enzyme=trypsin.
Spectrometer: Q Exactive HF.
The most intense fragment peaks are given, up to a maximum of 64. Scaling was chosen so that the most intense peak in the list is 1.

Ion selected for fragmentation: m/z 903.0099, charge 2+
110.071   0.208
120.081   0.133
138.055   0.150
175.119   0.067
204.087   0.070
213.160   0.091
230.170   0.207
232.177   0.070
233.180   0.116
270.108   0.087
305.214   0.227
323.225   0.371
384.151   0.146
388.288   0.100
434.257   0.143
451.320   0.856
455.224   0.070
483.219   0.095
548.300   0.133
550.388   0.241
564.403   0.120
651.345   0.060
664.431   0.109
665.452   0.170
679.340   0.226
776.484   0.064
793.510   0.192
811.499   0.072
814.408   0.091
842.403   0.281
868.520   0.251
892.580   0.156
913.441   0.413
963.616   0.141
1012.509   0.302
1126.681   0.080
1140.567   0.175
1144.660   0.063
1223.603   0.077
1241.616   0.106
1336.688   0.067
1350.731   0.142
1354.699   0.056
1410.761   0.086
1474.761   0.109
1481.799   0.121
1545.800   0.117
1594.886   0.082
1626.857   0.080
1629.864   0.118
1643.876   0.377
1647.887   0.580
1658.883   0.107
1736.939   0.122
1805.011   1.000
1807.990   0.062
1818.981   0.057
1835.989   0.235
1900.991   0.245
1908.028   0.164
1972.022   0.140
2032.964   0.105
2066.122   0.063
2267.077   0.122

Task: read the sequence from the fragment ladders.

The precursor ion (m/z 903.0099, charge 2+) has a neutral mass of 1804.005 Da.

y series, read from the C-terminus, beginning at water plus a proton (19.018):
y1 451.320: +432.302 = K(+304.21)
y2 564.403: +113.083 = L/I
y3 665.452: +101.049 = T
y4 793.510: +128.058 = Q
y5 892.580: +99.070 = V
y6 963.616: +71.036 = A
y7 1126.681: +163.065 = Y
Whole peptide (MH+) minus the last y ion: 678.33 = a stretch of undetermined residues

b series read N-terminus first; origin at a proton (1.007):
b1 434.257: +433.250 = E with the terminal +304.21
b2 548.300: +114.043 = N
b3 679.340: +131.040 = M
b4 842.403: +163.063 = Y
b5 913.441: +71.038 = A
b6 1012.509: +99.068 = V
b7 1140.567: +128.058 = Q
b8 1241.616: +101.049 = T
b9 1354.699: +113.083 = L/I
MH+ - H2O - last b ion: 432.30 = K(+304.21)

It matches (+304.21)-ENMYAVQTLK(+304.21), which is 1804.005 Da by calculation. Caveat: nothing in these steps tells L from I.

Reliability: 99%
Marked peaks: 1805.011 (p), 451.320 (y1), 913.441 (b5), 1012.509 (b6), 842.403 (b4), 305.214 (intact tag), 679.340 (b3), 793.510 (y4), 1140.567 (b7), 665.452 (y3), 892.580 (y5), 434.257 (b1), 963.616 (y6), 548.300 (b2), 564.403 (y2), 1241.616 (b8), 814.408 (a4), 1126.681 (y7), 1223.603 (b8-H2O), 1336.688 (b9-H2O), 776.484 (y4-NH3), 651.345 (a3), 1354.699 (b9)